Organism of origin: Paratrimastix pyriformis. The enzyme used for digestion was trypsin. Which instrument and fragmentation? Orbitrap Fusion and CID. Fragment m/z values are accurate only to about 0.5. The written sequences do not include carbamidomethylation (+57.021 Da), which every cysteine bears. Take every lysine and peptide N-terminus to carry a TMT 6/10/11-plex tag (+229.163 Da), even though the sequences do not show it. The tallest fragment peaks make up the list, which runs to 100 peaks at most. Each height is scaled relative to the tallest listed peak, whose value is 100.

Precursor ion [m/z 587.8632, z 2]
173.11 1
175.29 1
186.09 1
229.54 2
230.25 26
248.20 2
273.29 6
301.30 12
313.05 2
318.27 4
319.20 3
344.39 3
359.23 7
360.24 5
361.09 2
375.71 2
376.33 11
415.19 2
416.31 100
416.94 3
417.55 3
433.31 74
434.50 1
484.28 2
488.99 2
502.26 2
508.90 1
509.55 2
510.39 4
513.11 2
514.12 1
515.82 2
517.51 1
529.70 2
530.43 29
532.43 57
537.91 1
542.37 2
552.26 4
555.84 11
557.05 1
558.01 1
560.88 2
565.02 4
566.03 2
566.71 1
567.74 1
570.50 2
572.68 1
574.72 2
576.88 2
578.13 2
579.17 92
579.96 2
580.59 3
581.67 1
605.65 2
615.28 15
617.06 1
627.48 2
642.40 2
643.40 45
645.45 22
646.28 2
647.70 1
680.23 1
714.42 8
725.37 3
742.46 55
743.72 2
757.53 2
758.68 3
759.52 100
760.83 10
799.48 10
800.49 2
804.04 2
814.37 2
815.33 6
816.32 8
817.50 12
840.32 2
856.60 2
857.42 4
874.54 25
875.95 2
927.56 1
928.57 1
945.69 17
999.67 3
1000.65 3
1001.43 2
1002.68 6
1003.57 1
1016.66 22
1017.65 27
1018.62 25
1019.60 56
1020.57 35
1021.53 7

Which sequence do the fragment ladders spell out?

The precursor ion (m/z 587.8632, charge 2+) has a neutral mass of 1173.712 Da.

y ions read from the C-terminal end; the starting point is water plus a proton (19.018):
y1 376.33: +357.31 = K(+229.16)
y2 433.31: +56.98 = G
y3 532.43: +99.12 = V
y4 645.45: +113.02 = L/I
y5 759.52: +114.07 = N
y6 874.54: +115.02 = D
Taking the last y ion from MH+ leaves 300.18 = A with the terminal +229.16

b-ion ladder, read starting at the N-terminus, from a single proton (1.007):
b1 301.30: +300.29 = A with the terminal +229.16
b2 416.31: +115.01 = D
b3 530.43: +114.12 = N
b4 643.40: +112.97 = L/I
b5 742.46: +99.06 = V
b6 799.48: +57.02 = G
How far from the last b ion to MH+ minus water? 357.23 = K(+229.16)

ADNLVGK, calculated mass 1173.712 Da, is the peptide that was matched. The masses do not tell L from I, so that choice is not read from the ladders.

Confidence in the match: almost certain, 99%
Explained peaks: y1 at 376.33, y2 at 433.31, y3 at 532.43, y4 at 645.45, y5 at 759.52, y6 at 874.54, b1 at 301.30, b2 at 416.31, b3 at 530.43, b4 at 643.40, b5 at 742.46, b6 at 799.48, y1-NH3 at 359.23, y6-H2O at 856.60, b5-NH3 at 725.37, a1 at 273.29, a3 at 502.26, a5 at 714.42, p-H2O^2 at 579.17, y2 M+1 at 434.50, y4 M+1 at 646.28, b6 M+1 at 800.49